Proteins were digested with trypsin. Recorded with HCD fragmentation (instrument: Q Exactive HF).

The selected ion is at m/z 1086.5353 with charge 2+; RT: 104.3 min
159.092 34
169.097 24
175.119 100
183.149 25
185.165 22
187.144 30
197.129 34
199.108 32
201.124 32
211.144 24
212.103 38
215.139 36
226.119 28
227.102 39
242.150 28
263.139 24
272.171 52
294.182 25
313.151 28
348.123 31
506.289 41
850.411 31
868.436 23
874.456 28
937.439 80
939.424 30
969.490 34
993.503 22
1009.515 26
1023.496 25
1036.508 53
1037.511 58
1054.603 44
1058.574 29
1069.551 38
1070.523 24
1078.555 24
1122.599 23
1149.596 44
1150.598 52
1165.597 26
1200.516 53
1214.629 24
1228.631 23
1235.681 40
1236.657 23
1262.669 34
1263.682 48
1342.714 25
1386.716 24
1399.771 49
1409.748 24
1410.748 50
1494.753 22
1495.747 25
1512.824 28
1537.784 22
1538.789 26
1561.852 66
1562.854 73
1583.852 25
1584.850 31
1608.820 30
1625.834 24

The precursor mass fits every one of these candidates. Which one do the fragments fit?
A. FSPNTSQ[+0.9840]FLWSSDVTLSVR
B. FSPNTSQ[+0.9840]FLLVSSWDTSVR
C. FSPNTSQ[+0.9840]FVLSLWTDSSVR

B, peptide FSPNTSQ[+0.9840]FLLVSSWDTSVR. For the b and y ions, the match counts are 8 for A, 11 for B and 7 for C.

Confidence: 0.85
Other contenders: FSPN[+0.9840]TSQFLLVSSWDTSVR - 0.10
Peak annotations for the first candidate: y1 at 175.119; y7 at 850.411; y8 at 937.439; y9 at 1036.508; y10 at 1149.596; y11 at 1262.669; y12 at 1409.748; y13 at 1538.789; y14 at 1625.834; y17^2+ at 969.490; b9 at 1023.496; int(PNT) at 313.151; imm. W at 159.092; y9 M+1 at 1037.511; y10 M+1 at 1150.598; y11 M+1 at 1263.682